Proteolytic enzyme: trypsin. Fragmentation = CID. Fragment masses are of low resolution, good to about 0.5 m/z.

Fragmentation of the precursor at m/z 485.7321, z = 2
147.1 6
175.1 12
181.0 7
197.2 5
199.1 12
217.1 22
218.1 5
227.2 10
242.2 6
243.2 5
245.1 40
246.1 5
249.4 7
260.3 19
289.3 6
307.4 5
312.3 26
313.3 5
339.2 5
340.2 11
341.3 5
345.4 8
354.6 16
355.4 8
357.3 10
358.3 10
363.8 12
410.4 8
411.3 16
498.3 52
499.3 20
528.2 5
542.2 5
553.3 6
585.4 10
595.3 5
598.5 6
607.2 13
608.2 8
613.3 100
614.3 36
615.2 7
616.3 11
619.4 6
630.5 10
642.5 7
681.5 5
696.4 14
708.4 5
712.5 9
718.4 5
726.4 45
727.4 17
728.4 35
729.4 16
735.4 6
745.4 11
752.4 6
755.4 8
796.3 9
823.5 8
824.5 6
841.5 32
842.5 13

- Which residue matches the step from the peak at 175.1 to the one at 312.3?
  That is a gap of 137.2, so it matches histidine (H) (residue mass 137.1).

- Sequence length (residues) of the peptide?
  The peptide is 8 residues long.

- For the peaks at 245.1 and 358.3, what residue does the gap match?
  For a gap of 113.2, the match is leucine or isoleucine (L/I), with residue mass 113.1.

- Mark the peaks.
  y1+ (175.1), a2+ (217.1), b2-H2O+ (227.2), b2+ (245.1), y5++ (307.4), y2+ (312.3), b3-H2O+ (340.2), b3+ (358.3), y6++ (363.8), y3+ (411.3), y4+ (498.3), y4+ 13C (499.3), b5-H2O+ (542.2), y5-H2O+ (595.3), y5+ (613.3), y5+ 13C (614.3), y6-H2O+ (708.4), y6+ (726.4), y6+ 13C (727.4), b7+ (796.3)

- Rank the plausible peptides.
  DELDSVHR, probability 99%

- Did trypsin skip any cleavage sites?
  Missed cleavages: none.

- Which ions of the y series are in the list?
  y1, y2, y3, y4, y5 and y6.

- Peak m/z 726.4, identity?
  The ion y6+ accounts for m/z 726.4: the last 6 residues (LDSVHR), charge 1+.